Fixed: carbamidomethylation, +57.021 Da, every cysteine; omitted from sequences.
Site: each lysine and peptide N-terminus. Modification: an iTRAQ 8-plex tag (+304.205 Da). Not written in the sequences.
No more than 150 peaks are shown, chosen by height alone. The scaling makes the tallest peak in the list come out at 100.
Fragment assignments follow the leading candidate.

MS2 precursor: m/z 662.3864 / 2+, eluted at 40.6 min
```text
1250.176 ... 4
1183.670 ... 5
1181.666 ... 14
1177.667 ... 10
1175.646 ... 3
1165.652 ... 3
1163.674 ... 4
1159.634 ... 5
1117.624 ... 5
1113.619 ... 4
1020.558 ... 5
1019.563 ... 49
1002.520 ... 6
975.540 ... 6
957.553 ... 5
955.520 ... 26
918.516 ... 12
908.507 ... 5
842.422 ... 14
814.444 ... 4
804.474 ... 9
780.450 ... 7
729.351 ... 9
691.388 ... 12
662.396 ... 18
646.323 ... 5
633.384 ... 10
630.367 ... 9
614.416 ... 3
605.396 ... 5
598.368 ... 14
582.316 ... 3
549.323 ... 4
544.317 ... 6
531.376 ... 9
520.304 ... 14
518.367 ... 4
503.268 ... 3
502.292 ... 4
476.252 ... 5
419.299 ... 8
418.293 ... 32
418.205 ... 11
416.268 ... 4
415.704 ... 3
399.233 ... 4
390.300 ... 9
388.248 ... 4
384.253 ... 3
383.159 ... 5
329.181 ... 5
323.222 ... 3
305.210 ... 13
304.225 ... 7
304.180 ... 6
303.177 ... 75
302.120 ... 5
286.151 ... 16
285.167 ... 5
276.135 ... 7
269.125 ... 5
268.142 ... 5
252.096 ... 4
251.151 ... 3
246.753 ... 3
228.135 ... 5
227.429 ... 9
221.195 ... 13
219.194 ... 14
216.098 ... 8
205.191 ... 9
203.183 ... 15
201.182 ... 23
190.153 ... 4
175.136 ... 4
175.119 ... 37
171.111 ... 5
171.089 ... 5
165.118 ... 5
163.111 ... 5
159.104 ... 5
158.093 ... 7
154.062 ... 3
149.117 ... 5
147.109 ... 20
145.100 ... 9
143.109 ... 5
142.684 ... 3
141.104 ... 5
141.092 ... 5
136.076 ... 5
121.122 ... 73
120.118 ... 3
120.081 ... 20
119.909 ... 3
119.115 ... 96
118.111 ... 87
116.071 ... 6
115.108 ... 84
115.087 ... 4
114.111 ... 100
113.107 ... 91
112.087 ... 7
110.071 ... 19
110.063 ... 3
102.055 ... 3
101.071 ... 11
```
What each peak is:
175.119  y1 +R
303.177  y2 +Q
544.317  y4 +QI
691.388  y5 +F
804.474  y6 +I
918.516  y7 +N
520.304  b2 +TN
633.384  b3 +I
780.450  b4 +F
908.507  b5 +Q
158.093  y1-NH3
285.167  y2-H2O
286.151  y2-NH3
399.233  y3-NH3
502.292  b2-H2O
605.396  a3
101.071  immonium Q
112.087  immonium R-NH3
305.210  intact tag
113.107  tag reporter
114.111  tag reporter
115.108  tag reporter
118.111  tag reporter
119.115  tag reporter
120.118  tag reporter
121.122  tag reporter
304.180  y2 isotope
Call: TNIFQIQR, very high
Theoretical neutral mass: 1322.7613 Da | Error: -2.3 ppm | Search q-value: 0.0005 | Protein match: HECT-type E3 ubiquitin transferase (HUWE1, A0A452FFI7) | Residues: 3268-3275 | Taxon: Capra hircus | Stretches of unproven order: none

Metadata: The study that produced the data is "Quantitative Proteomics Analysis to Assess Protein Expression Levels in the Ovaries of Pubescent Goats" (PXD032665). Source species: Capra hircus. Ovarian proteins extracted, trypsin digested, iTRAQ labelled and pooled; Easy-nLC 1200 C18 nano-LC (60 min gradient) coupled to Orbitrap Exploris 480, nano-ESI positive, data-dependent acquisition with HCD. Sample conditions: strain: Anhui white goat; material: ovary; itraq mix: prepubertal and pubertal ovaries. Digested with trypsin.